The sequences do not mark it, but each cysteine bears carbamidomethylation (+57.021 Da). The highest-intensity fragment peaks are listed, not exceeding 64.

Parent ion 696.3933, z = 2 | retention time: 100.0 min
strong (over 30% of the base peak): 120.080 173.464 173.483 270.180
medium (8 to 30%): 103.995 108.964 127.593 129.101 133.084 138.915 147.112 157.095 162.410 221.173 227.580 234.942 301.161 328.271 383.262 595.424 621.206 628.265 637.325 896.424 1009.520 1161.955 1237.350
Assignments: y(1) +K = 147.112 | y(5) = 637.325 | y(8) +ATS = 896.424 | y(9) +I = 1009.520 | b(1) +[Carbamyl]-L = 157.095 | b(2) +L = 270.180 | b(3) +I = 383.262 | a(1) = 129.101
Putative peptide: [Carbamyl]-LLIIATSPYTEK
Match confidence: 85%
Mods: carbamylation on the N-terminus
Elemental formula: C64H106N14O20
Error: +0.9 ppm
Intensity explained: 30%
Backbone bonds with an ion: 6 of 11
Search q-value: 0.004
Source protein: RuvB-like helicase (ROHU_030740, A0A498LQK9)
Taxon: Labeo rohita
Neutral mass: 1390.772 Da
Order taken from the database: A5-S7, P8-E11

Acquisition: Sample source (organism): Labeo rohita. The sample: material: intestine tissue; treatment: vehicle (PBS injection); time: 48 hours post infection. Peptides were produced with trypsin as the protease. Instrument: Orbitrap Fusion (fragmentation by HCD).